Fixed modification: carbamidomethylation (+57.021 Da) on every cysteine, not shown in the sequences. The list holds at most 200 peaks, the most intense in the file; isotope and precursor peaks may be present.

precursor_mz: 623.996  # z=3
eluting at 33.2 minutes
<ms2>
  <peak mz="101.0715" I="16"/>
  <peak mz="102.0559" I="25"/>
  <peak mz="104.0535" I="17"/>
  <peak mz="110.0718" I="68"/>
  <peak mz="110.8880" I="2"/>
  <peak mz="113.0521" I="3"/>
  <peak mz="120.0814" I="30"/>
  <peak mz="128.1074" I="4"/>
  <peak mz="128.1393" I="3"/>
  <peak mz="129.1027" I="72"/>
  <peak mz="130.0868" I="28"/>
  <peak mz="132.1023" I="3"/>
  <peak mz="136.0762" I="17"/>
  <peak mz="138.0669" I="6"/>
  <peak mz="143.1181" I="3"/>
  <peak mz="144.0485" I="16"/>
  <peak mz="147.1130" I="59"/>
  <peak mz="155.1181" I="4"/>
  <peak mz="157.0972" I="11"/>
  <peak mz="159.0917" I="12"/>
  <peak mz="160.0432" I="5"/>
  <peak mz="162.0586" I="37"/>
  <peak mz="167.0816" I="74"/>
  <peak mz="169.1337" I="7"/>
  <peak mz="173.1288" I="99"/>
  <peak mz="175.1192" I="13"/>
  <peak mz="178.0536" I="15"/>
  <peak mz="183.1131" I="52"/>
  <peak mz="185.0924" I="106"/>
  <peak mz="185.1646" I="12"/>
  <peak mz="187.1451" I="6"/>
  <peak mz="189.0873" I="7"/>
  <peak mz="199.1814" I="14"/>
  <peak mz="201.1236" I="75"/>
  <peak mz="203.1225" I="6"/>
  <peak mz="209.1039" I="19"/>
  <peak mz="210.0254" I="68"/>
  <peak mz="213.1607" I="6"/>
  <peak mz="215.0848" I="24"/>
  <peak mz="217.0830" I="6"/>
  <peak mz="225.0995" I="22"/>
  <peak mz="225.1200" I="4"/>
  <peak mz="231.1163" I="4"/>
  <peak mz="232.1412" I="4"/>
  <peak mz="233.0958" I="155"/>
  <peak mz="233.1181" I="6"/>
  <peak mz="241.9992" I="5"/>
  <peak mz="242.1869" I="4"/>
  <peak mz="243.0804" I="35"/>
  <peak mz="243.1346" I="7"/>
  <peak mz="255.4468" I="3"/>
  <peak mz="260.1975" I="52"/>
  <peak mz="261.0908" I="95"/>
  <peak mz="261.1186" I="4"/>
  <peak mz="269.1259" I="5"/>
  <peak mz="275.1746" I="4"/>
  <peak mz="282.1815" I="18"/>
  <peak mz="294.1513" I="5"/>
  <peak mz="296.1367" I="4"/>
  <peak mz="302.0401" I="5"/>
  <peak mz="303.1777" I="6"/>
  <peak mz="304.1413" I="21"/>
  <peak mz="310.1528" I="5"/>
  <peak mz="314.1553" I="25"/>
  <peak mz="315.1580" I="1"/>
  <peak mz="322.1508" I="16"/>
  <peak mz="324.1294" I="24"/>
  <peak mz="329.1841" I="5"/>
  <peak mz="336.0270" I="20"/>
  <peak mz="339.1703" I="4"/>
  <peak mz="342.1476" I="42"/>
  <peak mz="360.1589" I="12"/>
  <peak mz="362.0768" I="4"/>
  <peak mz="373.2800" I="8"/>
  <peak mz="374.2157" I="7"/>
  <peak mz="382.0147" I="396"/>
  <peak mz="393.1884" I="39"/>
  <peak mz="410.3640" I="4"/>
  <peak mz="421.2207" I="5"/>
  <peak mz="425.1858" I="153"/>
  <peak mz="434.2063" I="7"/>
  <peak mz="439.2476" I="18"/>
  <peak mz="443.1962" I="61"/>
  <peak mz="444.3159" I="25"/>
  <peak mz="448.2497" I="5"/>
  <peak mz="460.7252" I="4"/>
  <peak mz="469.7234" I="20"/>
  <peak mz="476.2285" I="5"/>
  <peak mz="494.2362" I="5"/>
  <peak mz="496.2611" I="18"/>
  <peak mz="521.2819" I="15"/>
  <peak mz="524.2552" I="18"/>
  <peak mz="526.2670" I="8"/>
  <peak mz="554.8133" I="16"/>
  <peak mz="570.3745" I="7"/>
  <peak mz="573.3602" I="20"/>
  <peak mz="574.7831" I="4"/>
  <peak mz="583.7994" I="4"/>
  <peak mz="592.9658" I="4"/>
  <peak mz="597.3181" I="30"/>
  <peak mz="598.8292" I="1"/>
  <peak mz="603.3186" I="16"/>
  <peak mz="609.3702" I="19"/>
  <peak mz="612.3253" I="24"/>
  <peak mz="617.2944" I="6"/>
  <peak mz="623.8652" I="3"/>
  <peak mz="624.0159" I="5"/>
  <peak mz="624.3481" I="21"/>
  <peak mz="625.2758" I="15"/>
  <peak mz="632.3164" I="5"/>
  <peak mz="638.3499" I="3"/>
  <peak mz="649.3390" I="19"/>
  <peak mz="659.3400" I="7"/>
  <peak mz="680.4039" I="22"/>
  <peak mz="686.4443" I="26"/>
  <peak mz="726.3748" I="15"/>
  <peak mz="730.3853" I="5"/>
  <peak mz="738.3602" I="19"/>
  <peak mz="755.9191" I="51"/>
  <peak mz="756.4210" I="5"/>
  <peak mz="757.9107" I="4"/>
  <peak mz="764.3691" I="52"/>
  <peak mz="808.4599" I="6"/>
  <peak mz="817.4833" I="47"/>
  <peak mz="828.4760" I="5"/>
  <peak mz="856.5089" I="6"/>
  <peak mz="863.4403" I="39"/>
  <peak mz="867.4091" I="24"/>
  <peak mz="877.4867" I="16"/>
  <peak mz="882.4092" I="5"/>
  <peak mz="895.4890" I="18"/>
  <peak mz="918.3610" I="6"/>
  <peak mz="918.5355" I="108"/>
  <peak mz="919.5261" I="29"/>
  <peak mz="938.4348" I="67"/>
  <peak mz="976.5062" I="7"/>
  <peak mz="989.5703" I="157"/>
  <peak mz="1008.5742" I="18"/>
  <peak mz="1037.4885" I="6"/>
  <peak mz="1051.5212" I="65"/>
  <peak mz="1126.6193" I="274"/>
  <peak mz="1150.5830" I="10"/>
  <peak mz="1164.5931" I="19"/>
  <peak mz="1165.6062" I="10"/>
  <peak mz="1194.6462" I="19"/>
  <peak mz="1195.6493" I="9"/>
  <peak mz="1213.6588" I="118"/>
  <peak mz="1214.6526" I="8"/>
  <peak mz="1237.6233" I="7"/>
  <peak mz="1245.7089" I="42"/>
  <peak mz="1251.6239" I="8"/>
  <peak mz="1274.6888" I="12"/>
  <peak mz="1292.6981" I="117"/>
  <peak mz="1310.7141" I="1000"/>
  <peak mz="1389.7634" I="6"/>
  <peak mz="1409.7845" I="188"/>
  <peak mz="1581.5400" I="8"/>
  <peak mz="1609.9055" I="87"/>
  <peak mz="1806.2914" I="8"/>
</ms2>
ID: EMVTVPSHATMIEALLK
Confidence: confident
Theoretical neutral mass: 1868.9740 Da
Intensity explained: 65%
Species: Acanthamoeba castellanii
Order not shown by the fragments: E1-M2
Interpreted peaks: [(102.0559, "a1"), (104.0535, "imm(M)"), (110.0718, "imm(H)"), (129.1027, "y1-H2O"), (130.0868, "y1-NH3"), (147.1130, "y1"), (157.0972, "int PS-CO"), (167.0816, "int PS-H2O"), (173.1288, "int VT-CO"), (183.1131, "int VT-H2O"), (185.0924, "int PS"), (187.1451, "y3 2+"), (201.1236, "int VT"), (203.1225, "int MV-CO"), (209.1039, "int HA"), (225.0995, "int SH"), (231.1163, "int MV"), (233.0958, "a2"), (242.1869, "y2-H2O"), (243.0804, "b2-H2O"), (243.1346, "int IE"), (260.1975, "y2"), (261.0908, "b2"), (296.1367, "int SHA"), (304.1413, "int PSH-H2O"), (310.1528, "int HAT"), (322.1508, "int PSH"), (342.1476, "b3-H2O"), (360.1589, "b3"), (373.2800, "y3"), (393.1884, "int PSHA"), (421.2207, "int VPSH"), (443.1962, "b4-H2O"), (444.3159, "y4"), (494.2362, "int PSHAT"), (554.8133, "y10-H2O 2+"), (573.3602, "y5"), (625.2758, "int PSHATM"), (686.4443, "y6"), (755.9191, "y14 2+"), (756.4210, "y14 2+ 13C"), (817.4833, "y7"), (918.5355, "y8"), (989.5703, "y9"), (1126.6193, "y10"), (1213.6588, "y11"), (1214.6526, "y11 13C"), (1292.6981, "y12-H2O"), (1310.7141, "y12"), (1409.7845, "y13"), (1609.9055, "y15")]
Apparently also in the isolation window: ERIPLAQSLVDQFAAGR (3+, m/z 624.34): y1 175.1192, y2 232.1412, y3 303.1777, y4 374.2157, y5 521.2819, b5 609.3702, y6 649.3390, y7 764.3691, y8 863.4403

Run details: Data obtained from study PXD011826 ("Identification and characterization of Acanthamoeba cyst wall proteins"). The sample material stems from Acanthamoeba castellanii str. Neff. Experimental condition: strain: Neff; material: purified mature cyst walls. enzyme=trypsin.